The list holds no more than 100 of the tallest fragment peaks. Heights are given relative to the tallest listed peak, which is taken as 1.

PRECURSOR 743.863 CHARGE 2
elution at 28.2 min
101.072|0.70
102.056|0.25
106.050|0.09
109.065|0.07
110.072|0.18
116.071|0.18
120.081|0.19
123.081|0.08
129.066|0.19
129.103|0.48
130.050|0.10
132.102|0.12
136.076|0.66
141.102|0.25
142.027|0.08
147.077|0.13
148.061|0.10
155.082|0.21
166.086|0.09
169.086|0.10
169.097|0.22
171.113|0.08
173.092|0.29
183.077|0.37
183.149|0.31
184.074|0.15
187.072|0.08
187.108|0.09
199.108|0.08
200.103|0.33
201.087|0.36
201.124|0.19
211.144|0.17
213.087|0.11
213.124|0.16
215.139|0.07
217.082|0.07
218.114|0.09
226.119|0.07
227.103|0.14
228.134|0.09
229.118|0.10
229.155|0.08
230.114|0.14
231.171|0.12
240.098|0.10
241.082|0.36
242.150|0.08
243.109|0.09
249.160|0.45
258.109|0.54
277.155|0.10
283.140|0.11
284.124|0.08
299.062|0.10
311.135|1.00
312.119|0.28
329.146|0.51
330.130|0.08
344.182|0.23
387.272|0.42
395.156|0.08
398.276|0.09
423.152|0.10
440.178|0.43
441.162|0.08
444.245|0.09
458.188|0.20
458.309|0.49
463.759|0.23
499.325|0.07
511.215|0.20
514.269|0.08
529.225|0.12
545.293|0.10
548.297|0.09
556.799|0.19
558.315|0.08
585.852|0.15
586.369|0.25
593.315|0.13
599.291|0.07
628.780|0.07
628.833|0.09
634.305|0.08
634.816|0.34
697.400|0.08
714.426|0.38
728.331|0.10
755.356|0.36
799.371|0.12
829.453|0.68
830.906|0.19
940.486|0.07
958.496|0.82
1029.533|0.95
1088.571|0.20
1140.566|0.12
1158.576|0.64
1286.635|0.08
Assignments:
- y1 +L, 132.10
- y2 +V, 231.17
- y3 +R, 387.27
- y4 +A, 458.31
- y5 +Q, 586.37
- y6 +Q, 714.43
- y7 +D, 829.45
- y8 +E, 958.50
- y9 +A, 1029.53
- y10 +E, 1158.58
- y11 +Q, 1286.64
- b2 +EA, 201.09
- b3 +Q, 329.15
- b4 +E, 458.19
- b5 +A, 529.23
- b11++, 628.78
- y6-NH3, 697.40
- y8-H2O, 940.49
- y10-H2O, 1140.57
- y11-H2O++, 634.82
- b2-H2O, 183.08
- b3-H2O, 311.14
- b3-NH3, 312.12
- b4-H2O, 440.18
- b4-NH3, 441.16
- b5-H2O, 511.22
- a1, 102.06
- a2, 173.09
- int. AQ, 200.10
- int. QE-CO, 230.11
- int. QE-H2O, 240.10
- int. QE, 258.11
- int. EAE, 330.13
- imm. Q, 101.07
Likeliest peptide: EAQEAEDQQARVL
How sure: high
Next best: none
Intensity explained: 54%; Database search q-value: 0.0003; Protein match: ProSAAS (Pcsk1n, Q9QXV0); Residues: 94-106; Precursor neutral mass: 1485.711 Da

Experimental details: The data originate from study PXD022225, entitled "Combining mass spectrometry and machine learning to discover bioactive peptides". Sample species: Mus musculus. Heat-stabilized tissue extracted with 0.5% acetic acid or 6 M urea, 10 kDa MWCO filtration, C8 StageTips, no reduction/alkylation; nano-LC C18 160 min gradient on Q Exactive/QE HF, top6 HCD DDA. Was there a digestion step? No, the peptides were measured without protease treatment. Fragmented by HCD.